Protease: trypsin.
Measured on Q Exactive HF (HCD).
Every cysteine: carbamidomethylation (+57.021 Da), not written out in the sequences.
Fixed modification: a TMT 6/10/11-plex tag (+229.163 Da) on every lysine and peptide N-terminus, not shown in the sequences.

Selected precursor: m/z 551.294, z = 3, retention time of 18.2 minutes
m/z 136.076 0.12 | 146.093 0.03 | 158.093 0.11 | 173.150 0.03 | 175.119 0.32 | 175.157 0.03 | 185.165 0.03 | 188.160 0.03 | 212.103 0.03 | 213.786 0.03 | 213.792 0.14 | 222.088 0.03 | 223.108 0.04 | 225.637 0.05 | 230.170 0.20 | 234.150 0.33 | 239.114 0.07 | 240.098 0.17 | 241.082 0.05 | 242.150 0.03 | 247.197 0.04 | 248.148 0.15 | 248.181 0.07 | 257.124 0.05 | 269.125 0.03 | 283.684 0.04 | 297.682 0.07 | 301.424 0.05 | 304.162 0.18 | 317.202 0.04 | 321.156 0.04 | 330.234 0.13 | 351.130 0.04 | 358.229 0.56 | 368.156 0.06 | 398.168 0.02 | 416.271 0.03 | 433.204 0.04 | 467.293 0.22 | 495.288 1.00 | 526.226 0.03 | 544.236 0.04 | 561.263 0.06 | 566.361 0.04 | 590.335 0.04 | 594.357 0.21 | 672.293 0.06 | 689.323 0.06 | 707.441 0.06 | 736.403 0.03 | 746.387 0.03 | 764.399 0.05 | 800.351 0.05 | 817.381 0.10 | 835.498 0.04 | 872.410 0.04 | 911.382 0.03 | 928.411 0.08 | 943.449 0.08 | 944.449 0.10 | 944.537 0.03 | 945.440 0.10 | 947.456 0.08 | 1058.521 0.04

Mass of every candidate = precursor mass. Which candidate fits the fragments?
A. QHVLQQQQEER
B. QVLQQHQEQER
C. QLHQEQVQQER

A: QHVLQQQQEER.

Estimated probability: 0.99
Assigned peaks: y1 at 175.119; y2 at 304.162; y3 at 433.204; y4 at 561.263; y5 at 689.323; y6 at 817.381; y7 at 945.440; y8 at 1058.521; b1 at 358.229; b2 at 495.288; b2²⁺ at 248.148; b3 at 594.357; b3²⁺ at 297.682; b4 at 707.441; b5 at 835.498; y1-NH3 at 158.093; y4-NH3 at 544.236; y5-NH3 at 672.293; y6-NH3 at 800.351; y7-NH3 at 928.411; a1 at 330.234; a2 at 467.293; a3 at 566.361; int(LQ) at 242.150; int(QQ) at 257.124; intact tag at 230.170